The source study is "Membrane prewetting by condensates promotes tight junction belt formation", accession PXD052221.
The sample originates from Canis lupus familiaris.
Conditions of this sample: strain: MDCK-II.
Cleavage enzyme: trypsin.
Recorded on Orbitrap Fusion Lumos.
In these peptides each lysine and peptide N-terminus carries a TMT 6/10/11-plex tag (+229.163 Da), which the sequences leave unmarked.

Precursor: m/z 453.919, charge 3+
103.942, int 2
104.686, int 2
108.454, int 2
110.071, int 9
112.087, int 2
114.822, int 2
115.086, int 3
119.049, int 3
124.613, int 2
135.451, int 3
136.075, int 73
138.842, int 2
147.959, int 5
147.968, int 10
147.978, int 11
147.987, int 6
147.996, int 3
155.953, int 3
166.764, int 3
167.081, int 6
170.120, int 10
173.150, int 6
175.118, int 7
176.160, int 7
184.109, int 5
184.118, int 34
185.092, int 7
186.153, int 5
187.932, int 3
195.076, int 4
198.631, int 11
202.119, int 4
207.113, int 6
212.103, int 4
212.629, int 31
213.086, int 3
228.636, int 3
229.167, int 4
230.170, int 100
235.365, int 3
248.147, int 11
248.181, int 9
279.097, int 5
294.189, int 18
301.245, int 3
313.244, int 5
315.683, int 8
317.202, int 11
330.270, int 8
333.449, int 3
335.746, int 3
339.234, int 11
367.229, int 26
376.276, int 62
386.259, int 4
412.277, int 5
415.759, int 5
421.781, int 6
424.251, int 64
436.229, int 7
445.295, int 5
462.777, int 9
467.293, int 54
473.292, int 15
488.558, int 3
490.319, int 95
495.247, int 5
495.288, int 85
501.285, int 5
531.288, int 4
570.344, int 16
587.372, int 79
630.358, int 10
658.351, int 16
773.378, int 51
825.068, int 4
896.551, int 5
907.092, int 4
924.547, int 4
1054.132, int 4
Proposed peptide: HGAYDPNK
Confidence in the match: 99%
Other possibilities: nothing close
PTMs: only the fixed ones | Formula: C55[13C]8H96N14[15N]2O17 | Intensity explained: 77% | Bonds covered: 7 of 7 | Neutral mass: 1358.735 Da
Fragment annotation: 230.170 (cleaved tag), 490.319 (y2), 495.288 (b3), 587.372 (y3), 136.075 (Imm-Y), 424.251 (b2), 376.276 (y1), 467.293 (a3), 773.378 (b5), 184.118 (b1^2), 212.629 (b2^2), 367.229 (b1), 294.189 (y3^2), 658.351 (b4), 570.344 (y3-17), 473.292 (y2-17), 339.234 (a1), 248.147 (b3^2), 630.358 (a4), 110.071 (Imm-H), 185.092 (int(DP-28)), 184.109 (int(PN-28)), 279.097 (int(YD)), 212.103 (int(PN)), 213.086 (int(DP))